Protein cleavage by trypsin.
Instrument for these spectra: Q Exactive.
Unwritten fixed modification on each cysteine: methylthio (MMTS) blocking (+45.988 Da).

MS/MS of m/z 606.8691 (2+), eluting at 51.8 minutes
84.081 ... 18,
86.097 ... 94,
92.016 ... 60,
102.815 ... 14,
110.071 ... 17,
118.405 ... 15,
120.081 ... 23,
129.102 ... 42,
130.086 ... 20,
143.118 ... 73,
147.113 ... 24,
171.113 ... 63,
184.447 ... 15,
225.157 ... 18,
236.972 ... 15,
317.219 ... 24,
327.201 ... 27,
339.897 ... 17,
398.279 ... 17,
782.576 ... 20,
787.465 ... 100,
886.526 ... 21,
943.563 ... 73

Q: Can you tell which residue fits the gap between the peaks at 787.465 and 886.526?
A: Subtraction gives 99.061, which matches the residue mass of valine (V) (99.068).

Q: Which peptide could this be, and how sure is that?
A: GLVGVSQLAAGLK (very strong)

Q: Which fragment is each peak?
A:
m/z 787.465: y8
m/z 86.097: immonium L/I
m/z 943.563: y10
m/z 143.118: a2
m/z 171.113: b2
m/z 129.102: y1-H2O
m/z 327.201: b4
m/z 147.113: y1
m/z 317.219: y3
m/z 886.526: y9
m/z 130.086: y1-NH3
m/z 84.081: immonium K-NH3

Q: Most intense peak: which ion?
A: Identity of m/z 787.465: y8 - the last 8 residues (SQLAAGLK), charge 1+.

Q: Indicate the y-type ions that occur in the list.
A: y1, y3, y8, y9 and y10.